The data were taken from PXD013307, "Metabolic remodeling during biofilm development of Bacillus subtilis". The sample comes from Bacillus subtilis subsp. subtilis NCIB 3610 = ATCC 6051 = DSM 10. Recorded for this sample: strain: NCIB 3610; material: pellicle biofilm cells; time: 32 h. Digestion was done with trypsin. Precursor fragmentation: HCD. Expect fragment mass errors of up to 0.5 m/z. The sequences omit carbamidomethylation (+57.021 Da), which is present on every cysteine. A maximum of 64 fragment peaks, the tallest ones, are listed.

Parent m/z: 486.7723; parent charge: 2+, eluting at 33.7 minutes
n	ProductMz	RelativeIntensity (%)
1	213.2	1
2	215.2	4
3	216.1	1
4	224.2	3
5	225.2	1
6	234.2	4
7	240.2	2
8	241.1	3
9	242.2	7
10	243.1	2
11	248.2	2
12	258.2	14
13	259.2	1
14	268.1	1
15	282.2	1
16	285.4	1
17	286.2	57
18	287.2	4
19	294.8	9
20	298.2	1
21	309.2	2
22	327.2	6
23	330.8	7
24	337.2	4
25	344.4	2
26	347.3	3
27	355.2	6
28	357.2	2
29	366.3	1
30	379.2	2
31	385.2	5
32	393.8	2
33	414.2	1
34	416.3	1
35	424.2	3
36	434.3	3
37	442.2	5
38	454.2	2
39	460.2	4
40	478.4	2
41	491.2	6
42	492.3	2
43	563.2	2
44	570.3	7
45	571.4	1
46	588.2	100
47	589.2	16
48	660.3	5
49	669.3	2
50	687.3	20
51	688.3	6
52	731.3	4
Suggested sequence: DGLVPGSLSK (99%)
Monoisotopic mass: 971.5288 Da | Backbone bonds with an ion: 6 of 9 | Species: Bacillus subtilis | Precursor neutral mass: 971.530 Da | Order not fixed by the main ion series: D1-L3, S9-K10
Fragment annotation: {"y2": 234.2, "a3": 258.2, "b3": 286.2, "y6^2": 294.8, "y3": 347.3, "a4": 357.2, "b4": 385.2, "y4": 434.3, "y5": 491.2, "y5 iso1": 492.3, "y6-H2O": 570.3, "y6-H2O iso1": 571.4, "y6": 588.2, "y6 iso1": 589.2, "y7": 687.3, "y7 iso1": 688.3}